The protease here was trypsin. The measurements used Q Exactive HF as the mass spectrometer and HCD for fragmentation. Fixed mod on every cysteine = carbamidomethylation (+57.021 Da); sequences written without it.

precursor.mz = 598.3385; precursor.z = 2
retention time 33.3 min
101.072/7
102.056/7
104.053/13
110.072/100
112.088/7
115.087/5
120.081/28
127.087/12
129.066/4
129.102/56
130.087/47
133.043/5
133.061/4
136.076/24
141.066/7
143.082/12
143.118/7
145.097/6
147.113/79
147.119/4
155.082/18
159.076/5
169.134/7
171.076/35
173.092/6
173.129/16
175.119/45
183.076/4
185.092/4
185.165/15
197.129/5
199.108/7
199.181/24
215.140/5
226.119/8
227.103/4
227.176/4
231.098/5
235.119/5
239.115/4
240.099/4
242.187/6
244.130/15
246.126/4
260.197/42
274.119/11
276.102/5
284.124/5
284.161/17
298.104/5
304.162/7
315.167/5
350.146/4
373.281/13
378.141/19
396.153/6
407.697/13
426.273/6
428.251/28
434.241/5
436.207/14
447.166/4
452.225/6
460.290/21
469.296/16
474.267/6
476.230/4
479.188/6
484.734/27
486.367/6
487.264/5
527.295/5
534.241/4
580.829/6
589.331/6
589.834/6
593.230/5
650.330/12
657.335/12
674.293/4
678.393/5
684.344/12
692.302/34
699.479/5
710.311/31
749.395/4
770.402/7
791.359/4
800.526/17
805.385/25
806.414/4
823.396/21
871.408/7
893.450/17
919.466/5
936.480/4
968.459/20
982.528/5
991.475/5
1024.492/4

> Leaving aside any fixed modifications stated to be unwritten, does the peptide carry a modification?
None to report.

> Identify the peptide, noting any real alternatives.
- EEHTNVLLLK (prob. 99%)

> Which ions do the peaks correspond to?
y1 (147.11) | y2 (260.20) | y3 (373.28) | y4 (486.37) | y6 (699.48) | y7 (800.53) | y8 2+ (469.30) | b3 (396.15) | b6 (710.31) | b7 (823.40) | b8 (936.48) | y1-H2O (129.10) | y1-NH3 (130.09) | y2-H2O (242.19) | y8-H2O 2+ (460.29) | b3-H2O (378.14) | b4-H2O (479.19) | b5-H2O (593.23) | b6-H2O (692.30) | b7-H2O (805.39) | a1 (102.06) | a2 (231.10) | precursor-H2O 2+ (589.33) | LL-CO internal (199.18) | LL internal (227.18) | HT internal (239.12) | TNV internal (315.17) | TNVL internal (428.25) | HTNV internal (452.23) | imm H (110.07) | precursor-H2O 2+ 13C (589.83)

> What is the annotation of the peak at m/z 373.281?
The peak at m/z 373.281 is y3: the last 3 residues (LLK), charge 1+.

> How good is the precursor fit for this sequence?
Calculated m/z 598.3377 implies an error of +1.3 ppm.

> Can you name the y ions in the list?
y1, y2, y3, y4, y6, y7 and y8.